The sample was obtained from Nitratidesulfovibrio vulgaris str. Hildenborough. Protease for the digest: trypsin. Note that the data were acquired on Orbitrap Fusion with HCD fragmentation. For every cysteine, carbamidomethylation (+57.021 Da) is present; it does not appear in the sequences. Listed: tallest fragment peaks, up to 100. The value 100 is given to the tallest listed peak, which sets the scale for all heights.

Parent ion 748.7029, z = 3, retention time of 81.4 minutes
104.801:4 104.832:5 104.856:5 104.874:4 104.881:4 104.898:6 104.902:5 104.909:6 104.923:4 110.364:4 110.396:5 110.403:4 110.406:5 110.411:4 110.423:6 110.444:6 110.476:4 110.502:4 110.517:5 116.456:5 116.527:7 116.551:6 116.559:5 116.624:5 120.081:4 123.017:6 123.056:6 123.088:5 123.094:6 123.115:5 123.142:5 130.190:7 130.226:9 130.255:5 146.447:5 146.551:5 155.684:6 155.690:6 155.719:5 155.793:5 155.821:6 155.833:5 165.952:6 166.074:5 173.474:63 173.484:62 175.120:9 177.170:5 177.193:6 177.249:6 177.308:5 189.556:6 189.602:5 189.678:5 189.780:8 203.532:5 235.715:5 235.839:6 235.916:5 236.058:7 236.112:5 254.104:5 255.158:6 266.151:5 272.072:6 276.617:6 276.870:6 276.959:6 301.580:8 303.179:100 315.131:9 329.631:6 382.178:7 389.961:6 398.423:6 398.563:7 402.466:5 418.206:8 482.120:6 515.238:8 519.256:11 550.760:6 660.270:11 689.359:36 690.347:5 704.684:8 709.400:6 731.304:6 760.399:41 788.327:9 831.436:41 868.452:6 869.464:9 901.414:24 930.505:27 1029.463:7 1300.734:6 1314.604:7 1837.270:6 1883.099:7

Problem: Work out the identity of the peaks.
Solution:
175.120 → y1
272.072 → b2-H2O
303.179 → y2
315.131 → internal GAAD
418.206 → y3
519.256 → y4
660.270 → b5
689.359 → y6
731.304 → b6
760.399 → y7
788.327 → b7
831.436 → y8
901.414 → b8
930.505 → y9
1029.463 → b10
1314.604 → b13

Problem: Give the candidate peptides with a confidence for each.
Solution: ECLQEAGIGAADVVAAGITN(deam)QR
Confidence: very strong
Also possible: nothing close